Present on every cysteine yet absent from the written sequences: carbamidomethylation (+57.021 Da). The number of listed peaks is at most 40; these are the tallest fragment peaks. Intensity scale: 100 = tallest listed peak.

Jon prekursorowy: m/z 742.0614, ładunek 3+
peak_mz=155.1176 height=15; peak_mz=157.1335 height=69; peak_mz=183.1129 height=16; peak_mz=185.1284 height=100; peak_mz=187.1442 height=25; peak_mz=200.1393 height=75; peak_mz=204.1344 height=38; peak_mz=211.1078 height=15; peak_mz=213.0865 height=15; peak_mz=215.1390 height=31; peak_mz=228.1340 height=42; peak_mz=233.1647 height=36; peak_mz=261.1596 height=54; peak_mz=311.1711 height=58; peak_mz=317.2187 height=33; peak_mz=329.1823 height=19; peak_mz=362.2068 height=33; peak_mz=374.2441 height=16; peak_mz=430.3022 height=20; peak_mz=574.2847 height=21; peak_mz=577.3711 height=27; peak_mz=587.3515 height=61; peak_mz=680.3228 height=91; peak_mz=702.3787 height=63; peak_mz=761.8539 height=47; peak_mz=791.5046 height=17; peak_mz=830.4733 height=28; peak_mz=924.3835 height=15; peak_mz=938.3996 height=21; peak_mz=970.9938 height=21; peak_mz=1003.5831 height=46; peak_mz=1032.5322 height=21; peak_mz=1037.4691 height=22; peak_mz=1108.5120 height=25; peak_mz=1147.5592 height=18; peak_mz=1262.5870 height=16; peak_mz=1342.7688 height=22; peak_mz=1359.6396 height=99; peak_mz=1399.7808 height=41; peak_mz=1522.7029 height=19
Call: IAVSGEMHGPELPDTIFLLGK
How sure: 99%
Elemental formula: C101H162N24O30S; Calculated mass: 2223.1609 Da; Cleavages seen: 11 of 20; From protein: Glutamate--tRNA ligase (gltX, Q8DVX9); Position in protein: 450-470; Stretches of unproven order: I1-A2, S4-H8, P10-E11, P13-D14, T15-I16, G20-K21
Interpreted peaks: 157.13 a2; 185.13 b2; 204.13 y2; 317.22 y3; 362.21 TIF internal; 374.24 IFL internal; 430.30 y4; 574.28 PDTIF internal; 577.37 y5; 791.50 y7; 970.99 y18(2+); 1003.58 y9; 1108.51 b11; 1342.77 y12; 1399.78 y13

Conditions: Biological source: Streptococcus mutans serotype C. Recorded for this sample: material: cytoplasmic membrane; medium: Terleckyj defined medium; genotype: wild type. Protease for the digest: trypsin. Data were collected on Q Exactive HF.